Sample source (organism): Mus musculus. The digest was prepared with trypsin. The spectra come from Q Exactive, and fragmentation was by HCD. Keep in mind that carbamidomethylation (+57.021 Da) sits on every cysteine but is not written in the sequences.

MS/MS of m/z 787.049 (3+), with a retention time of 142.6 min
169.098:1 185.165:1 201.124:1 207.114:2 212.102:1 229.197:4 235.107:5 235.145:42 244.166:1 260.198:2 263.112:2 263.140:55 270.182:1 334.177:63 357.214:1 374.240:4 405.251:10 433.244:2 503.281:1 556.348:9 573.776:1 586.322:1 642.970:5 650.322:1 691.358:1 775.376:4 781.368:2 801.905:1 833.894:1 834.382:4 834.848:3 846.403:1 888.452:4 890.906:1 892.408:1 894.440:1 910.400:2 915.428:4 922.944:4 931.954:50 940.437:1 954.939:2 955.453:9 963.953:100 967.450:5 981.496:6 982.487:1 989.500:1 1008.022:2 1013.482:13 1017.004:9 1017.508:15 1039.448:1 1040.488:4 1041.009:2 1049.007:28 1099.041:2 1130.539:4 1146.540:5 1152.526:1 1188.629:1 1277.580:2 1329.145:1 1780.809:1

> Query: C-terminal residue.
K, lysine.

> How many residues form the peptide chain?
Residue count: 19.

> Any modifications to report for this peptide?
Yes. To report: oxidation on M15.

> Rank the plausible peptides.
1) VYAVPYTRQELEEMM[Oxidation]ENLK	0.85
2) VYAVPYTRQELEEM[Oxidation]MENLK	0.10

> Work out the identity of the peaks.
260.198 -> y2 +LK | 374.240 -> y3 +N | 503.281 -> y4 +E | 650.322 -> y5 +M[Oxidation] | 781.368 -> y6 +M | 910.400 -> y7 +E | 1039.448 -> y8 +E | 1152.526 -> y9 +L | 833.894 -> y13^2 | 915.428 -> y14^2 +Y | 963.953 -> y15^2 +P | 1013.482 -> y16^2 +V | 1049.007 -> y17^2 +A | 1130.539 -> y18^2 +Y | 263.140 -> b2 +VY | 334.177 -> b3 +A | 433.244 -> b4 +V | 357.214 -> y3-NH3 | 586.322 -> y5-CH4SO | 931.954 -> y15-CH4SO^2 | 954.939 -> y15-H2O^2 | 955.453 -> y15-NH3^2 | 1017.004 -> y17-CH4SO^2 | 1040.488 -> y17-NH3^2 | 846.403 -> b14-H2O^2 | 235.145 -> a2 | 405.251 -> a4 | 207.114 -> int. YA-CO | 235.107 -> int. YA | 775.376 -> int. PYTRQE | 1017.508 -> y17-CH4SO^2+i

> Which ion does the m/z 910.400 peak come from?
mz=910.400; ion=y7; description=the last 7 residues (EMMENLK), charge 1+

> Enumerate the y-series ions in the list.
y2, y3, y4, y5, y6, y7, y8, y9, y13, y14, y15, y16, y17 and y18.

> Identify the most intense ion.
mz=963.953; ion=y15^2; description=the last 15 residues (PYTRQELEEMMENLK), charge 2+